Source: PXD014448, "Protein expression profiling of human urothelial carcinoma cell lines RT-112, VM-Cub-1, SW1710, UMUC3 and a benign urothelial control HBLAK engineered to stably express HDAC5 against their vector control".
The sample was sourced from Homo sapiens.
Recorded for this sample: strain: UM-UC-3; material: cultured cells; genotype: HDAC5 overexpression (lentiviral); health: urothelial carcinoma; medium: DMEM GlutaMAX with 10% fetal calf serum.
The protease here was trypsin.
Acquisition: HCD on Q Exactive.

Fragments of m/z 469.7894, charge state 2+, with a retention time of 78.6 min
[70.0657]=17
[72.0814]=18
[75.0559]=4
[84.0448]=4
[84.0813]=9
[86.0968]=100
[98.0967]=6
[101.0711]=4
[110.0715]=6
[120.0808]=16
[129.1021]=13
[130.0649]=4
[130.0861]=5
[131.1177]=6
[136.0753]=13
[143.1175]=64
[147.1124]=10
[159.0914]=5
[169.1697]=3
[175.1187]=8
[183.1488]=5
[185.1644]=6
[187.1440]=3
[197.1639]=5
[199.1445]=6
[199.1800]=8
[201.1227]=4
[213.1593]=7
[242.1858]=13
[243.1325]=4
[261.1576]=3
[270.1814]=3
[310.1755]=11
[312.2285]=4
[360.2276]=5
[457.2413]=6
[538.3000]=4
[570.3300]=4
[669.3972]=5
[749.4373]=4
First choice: (cam)-IVVLFYK [0.70]
Observed mass: 937.564 Da
Fragment ions:
[70.0657]=17 <unknown>
[72.0814]=18 <V immonium>
[75.0559]=4 <unknown>
[84.0448]=4 <unknown>
[84.0813]=9 <K-NH3 immonium>
[86.0968]=100 <L/I immonium>
[98.0967]=6 <unknown>
[101.0711]=4 <unknown>
[110.0715]=6 <unknown>
[120.0808]=16 <F immonium>
[129.1021]=13 <y1-H2O>
[130.0649]=4 <unknown>
[130.0861]=5 <y1-NH3>
[131.1177]=6 <unknown>
[136.0753]=13 <Y immonium>
[143.1175]=64 <a1>
[147.1124]=10 <y1>
[159.0914]=5 <unknown>
[169.1697]=3 <unknown>
[175.1187]=8 <unknown>
[183.1488]=5 <unknown>
[185.1644]=6 <int VL-CO>
[187.1440]=3 <unknown>
[197.1639]=5 <unknown>
[199.1445]=6 <int VV>
[199.1800]=8 <unknown>
[201.1227]=4 <unknown>
[213.1593]=7 <int VL>
[242.1858]=13 <a2>
[243.1325]=4 <unknown>
[261.1576]=3 <int LF>
[270.1814]=3 <b2>
[310.1755]=11 <y2>
[312.2285]=4 <int VVL>
[360.2276]=5 <int VLF>
[457.2413]=6 <y3>
[538.3000]=4 <unknown>
[570.3300]=4 <y4>
[669.3972]=5 <y5>
[749.4373]=4 <unknown>